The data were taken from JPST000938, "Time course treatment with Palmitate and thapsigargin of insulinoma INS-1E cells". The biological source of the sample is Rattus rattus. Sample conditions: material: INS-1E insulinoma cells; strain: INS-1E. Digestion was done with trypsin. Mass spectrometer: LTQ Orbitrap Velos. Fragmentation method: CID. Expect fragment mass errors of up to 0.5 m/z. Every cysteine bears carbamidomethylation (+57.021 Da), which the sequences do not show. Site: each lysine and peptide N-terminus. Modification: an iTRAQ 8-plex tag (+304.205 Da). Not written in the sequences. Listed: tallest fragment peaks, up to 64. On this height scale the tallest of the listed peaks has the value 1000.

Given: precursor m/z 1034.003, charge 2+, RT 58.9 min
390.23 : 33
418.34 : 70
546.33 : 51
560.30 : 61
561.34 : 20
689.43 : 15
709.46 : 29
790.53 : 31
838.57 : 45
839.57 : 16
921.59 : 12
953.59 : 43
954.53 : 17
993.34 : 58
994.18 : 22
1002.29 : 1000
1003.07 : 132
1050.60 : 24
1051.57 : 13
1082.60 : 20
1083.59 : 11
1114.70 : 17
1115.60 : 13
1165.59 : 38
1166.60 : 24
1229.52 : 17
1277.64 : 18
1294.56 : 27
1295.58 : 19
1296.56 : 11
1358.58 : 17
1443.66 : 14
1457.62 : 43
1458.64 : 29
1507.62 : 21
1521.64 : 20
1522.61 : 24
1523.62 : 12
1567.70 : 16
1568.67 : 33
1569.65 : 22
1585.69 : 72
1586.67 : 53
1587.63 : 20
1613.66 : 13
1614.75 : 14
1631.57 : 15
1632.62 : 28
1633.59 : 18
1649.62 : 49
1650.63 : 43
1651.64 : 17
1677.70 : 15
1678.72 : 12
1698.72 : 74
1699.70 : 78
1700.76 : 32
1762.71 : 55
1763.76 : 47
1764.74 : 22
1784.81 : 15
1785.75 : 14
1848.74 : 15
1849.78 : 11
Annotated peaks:
| m/z | ion |
|---|---|
| 390.23 | y3 |
| 560.30 | y5 |
| 689.43 | y6 |
| 790.53 | y7 |
| 953.59 | y8 |
| 1649.62 | y13 |
| 418.34 | b1 |
| 546.33 | b2 |
| 709.46 | b3 |
| 838.57 | b4 |
| 1277.64 | b7 |
| 1507.62 | b9 |
| 1632.62 | y13-NH3 |
| 561.34 | y5 13C |
| 839.57 | b4 13C |
| 954.53 | y8 13C |
| 1633.59 | y13-NH3 13C |
| 1650.63 | y13 13C |
Candidates:
1) IQYEM[+15.9949]EYTEGISQR: 99%
Mods: oxidation on M5
Calculated monoisotopic mass: 2065.9933 Da
Share of listed intensity explained: 21%
Bonds covered: 9 of 13
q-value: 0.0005
Observed mass: 2065.991 Da
Stretches of unproven order: M5-E6, G10-I11, S12-R14